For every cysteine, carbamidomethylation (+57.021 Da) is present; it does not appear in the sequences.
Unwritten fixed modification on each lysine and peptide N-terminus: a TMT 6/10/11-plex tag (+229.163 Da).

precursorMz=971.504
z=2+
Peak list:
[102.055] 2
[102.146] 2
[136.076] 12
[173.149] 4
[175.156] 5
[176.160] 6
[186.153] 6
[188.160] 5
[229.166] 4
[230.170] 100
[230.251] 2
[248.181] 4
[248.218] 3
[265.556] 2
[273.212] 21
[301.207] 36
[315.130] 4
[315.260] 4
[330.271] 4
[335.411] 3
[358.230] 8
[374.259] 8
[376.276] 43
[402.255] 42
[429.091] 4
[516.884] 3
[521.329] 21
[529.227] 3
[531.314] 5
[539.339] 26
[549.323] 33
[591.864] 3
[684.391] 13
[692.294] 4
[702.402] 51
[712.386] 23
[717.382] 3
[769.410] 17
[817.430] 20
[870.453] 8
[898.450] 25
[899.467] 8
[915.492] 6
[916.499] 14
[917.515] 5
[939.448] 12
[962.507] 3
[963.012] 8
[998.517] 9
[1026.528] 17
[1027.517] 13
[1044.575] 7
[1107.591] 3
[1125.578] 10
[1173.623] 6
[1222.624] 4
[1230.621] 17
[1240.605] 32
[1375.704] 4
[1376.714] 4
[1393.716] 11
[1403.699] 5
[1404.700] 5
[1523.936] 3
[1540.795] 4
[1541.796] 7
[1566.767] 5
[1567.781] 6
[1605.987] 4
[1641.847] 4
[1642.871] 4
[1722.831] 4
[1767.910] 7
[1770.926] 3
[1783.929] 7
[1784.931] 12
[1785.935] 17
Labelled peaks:
imm. E	102.055
imm. Y	136.076
intact tag	230.170
a1+	273.212
b1+	301.207
int GEQ	315.130
a2+	374.259
y1+	376.276
b2+	402.255
a3+	521.329
b3-H2O+	531.314
y2+	539.339
b3+	549.323
y3-H2O+	684.391
y3+	702.402
b4+	712.386
b5+	769.410
y4+	817.430
a6+	870.453
b6+	898.450
y5-NH3+	899.467
y5+	916.499
precursor-H2O++	962.507
b8+	1125.578
y8+	1230.621
b9+	1240.605
Ranked matches: {"ATFYGEQVDYYK": "99%"}
Formula: C86[13C]8H134N16[15N]2O26 | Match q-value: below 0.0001 | Taxon: Rattus norvegicus | Residues whose order the peaks leave open: none

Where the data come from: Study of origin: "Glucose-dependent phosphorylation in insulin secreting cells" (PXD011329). The sample was obtained from Rattus norvegicus. Sample details: strain: INS-1E; material: cell lysate; medium: Krebs-Ringer bicarbonate HEPES buffer; multiplexed conditions: high glucose 16.7 mM and low glucose 2.5 mM at 5, 30 and 60 min. Proteolytic enzyme: trypsin. Measured on LTQ Orbitrap Elite.